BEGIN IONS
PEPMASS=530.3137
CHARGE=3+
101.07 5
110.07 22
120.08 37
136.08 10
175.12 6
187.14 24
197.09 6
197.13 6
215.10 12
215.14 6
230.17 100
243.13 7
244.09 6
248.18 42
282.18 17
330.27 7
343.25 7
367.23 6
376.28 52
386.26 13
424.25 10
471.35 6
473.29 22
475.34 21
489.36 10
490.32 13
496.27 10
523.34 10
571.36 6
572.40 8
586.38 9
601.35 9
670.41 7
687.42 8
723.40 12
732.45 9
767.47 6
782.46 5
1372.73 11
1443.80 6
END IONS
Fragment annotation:
- 110.07: immonium H
- 120.08: immonium F
- 230.17: cleaved tag
- 367.23: b1
- 376.28: y1
- 496.27: b2
- 523.34: y2
- 670.41: y3
- 723.40: b4
- 767.47: y4
Possible peptides:
  (+229.16)-HELNVPFFK(+229.16) (99%)
PTMs: a TMT 6/10/11-plex tag on the N-terminus and a TMT 6/10/11-plex tag on K9 | Error: +0.9 ppm | Share of listed intensity explained: 44% | Bonds covered: 7 of 8 | Protein: N-acetylneuraminate-9-phosphate synthase (NANS, Q9NR45) | Species: Homo sapiens | Observed mass: 1587.919 Da

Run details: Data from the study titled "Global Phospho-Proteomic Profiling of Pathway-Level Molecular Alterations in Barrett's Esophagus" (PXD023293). The sample was prepared from Homo sapiens. The sample: material: esophageal biopsy; multiplexed: Barrett's esophagus, paired adjacent normal and non-Barrett's control biopsies. Digested with trypsin. Run on Q Exactive HF-X. The peak lists were processed by MaxQuant, which moves fragments of known charge to their 1+ m/z.